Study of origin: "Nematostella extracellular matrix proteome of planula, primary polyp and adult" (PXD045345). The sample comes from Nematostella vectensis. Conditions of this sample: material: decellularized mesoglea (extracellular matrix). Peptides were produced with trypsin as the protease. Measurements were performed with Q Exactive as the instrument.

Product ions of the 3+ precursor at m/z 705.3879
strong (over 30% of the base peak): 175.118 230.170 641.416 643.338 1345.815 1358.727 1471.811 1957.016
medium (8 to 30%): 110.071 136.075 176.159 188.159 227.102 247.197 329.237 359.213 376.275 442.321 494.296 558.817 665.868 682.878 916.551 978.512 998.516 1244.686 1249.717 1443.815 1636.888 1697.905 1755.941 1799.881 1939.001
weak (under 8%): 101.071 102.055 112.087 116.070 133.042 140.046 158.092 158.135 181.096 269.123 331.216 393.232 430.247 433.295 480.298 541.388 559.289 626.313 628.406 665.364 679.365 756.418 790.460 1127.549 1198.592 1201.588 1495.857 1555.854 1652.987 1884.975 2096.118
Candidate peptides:
1. [TMT6plex]-EAEK[TMT6plex]AEQNIPEIER, confident, 99%
Modified residues: a TMT 6/10/11-plex tag on the N-terminus and a TMT 6/10/11-plex tag on K4
Molecular formula: C85[13C]8H154N22[15N]2O31
Matched intensity: 47%
Bond coverage: 11 of 13
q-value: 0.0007
Measured neutral mass: 2113.142 Da
Stretches of unproven order: P10-E11, I12-E13
Interpreted peaks: 101.07 [immonium Q], 102.06 [immonium E], 112.09 [immonium R-17], 158.09 [y1-17], 175.12 [y1], 230.17 [cleaved tag], 331.22 [a1], 359.21 [b1], 430.25 [b2], 494.30 [b5(2+)], 558.82 [b6(2+)], 559.29 [b3], 626.31 [y5-17], 643.34 [y5], 756.42 [y6], 916.55 [b4], 998.52 [y8], 1127.55 [y9], 1198.59 [y10], 1244.69 [b7], 1358.73 [b8], 1443.82 [a9], 1471.81 [b9], 1555.85 [y11], 1697.91 [b11], 1755.94 [y13]